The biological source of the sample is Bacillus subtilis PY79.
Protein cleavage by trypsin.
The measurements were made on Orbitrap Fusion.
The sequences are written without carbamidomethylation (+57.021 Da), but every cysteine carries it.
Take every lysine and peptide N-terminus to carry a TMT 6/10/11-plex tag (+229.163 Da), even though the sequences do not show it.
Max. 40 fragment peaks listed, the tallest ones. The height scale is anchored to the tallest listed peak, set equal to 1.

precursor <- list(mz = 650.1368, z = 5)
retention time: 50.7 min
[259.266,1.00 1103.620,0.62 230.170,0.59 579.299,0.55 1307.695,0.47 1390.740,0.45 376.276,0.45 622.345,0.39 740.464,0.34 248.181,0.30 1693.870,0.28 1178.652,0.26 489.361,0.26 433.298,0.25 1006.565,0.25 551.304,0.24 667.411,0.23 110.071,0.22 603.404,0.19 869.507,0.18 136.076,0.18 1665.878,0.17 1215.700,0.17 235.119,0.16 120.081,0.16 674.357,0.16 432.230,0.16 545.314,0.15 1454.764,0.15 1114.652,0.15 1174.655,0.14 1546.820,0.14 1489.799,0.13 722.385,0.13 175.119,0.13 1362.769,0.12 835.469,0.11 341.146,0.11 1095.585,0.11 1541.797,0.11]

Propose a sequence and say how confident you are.
  VSEEM[Oxidation]KEFSSEVSEAPHEHNLK (prob. 0.99)

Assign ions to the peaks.
imm. H 110.07
imm. F 120.08
intact tag 230.17
internal PH 235.12
y1+ 376.28
y2+ 489.36
b3+ 545.31
y3+ 603.40
b4+ 674.36
y4+ 740.46
y5+ 869.51
y6+ 1006.57
y7+ 1103.62
b6-CH4SO+ 1114.65
y8+ 1174.66
b6+ 1178.65
b7+ 1307.70
y10+ 1390.74
b8+ 1454.76
y11+ 1489.80
b9+ 1541.80
b11-CH4SO+ 1693.87

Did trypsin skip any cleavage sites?
After K6; 1 in total.

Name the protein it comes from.
Uncharacterized protein YabN (yabN, P37556), residues 396 to 417.